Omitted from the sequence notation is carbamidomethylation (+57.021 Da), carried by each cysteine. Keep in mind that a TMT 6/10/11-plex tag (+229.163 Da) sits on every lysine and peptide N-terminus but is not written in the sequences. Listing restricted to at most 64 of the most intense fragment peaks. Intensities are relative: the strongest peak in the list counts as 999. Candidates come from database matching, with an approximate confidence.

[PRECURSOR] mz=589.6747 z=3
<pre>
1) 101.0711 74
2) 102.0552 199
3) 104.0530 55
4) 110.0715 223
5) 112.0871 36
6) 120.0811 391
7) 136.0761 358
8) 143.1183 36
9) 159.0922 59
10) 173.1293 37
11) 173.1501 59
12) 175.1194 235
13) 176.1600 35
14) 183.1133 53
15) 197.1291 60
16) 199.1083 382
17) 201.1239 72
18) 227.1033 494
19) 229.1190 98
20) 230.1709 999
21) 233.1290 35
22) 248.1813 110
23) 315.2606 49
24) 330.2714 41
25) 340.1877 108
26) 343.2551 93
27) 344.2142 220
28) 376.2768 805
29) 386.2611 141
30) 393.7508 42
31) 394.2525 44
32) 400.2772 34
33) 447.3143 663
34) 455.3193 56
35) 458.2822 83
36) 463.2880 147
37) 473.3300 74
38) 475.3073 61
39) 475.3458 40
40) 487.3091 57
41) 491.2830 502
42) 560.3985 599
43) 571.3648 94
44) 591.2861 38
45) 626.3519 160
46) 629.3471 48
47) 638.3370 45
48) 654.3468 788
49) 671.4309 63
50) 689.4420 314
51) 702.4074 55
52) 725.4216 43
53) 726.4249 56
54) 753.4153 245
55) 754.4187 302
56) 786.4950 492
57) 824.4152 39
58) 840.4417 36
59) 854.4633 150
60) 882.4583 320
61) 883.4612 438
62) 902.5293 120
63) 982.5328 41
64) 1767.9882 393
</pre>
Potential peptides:
- NFYVEVPELAK (99%)
Modified residues: only the fixed ones | Molecular formula: C78[13C]8H133N15[15N]2O22 | Theoretical neutral mass: 1766.0020 Da | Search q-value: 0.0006 | Protein's organism: Homo sapiens
Fragment ions: 230.1709 = whole tag, 376.2768 = y1, 654.3468 = b3, 447.3143 = y2, 560.3985 = y3, 491.2830 = b2, 227.1033 = internal-PE, 786.4950 = y5, 120.0811 = immonium F, 199.1083 = internal-PE-CO, 136.0761 = immonium Y, 882.4583 = b5, 689.4420 = y4, 753.4153 = b4, 344.2142 = b1, 102.0552 = immonium E, 626.3519 = a3, 854.4633 = a5, 463.2880 = a2, 340.1877 = internal-PEL, 229.1190 = internal-VE, 201.1239 = internal-VE-CO, 671.4309 = y4-H2O, 197.1291 = internal-VP, 725.4216 = a4, 393.7508 = y5(2+)

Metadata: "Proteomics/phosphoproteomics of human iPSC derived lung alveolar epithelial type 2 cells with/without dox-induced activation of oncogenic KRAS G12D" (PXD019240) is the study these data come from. The sample is from Homo sapiens. The sample: strain: iPSC line with NKX2-1 GFP and SFTPC tdTomato reporters; material: iPSC-derived alveolar epithelial type 2 cells; genotype: doxycycline-inducible KRAS G12D in AAVS1; extract: whole proteome; tmt mix: doxycycline vs vehicle. The enzyme used for digestion was trypsin. Note that the instrument was Q Exactive HF-X. Multiply charged fragments may be listed at their singly charged m/z, since the data were charge-deconvoluted.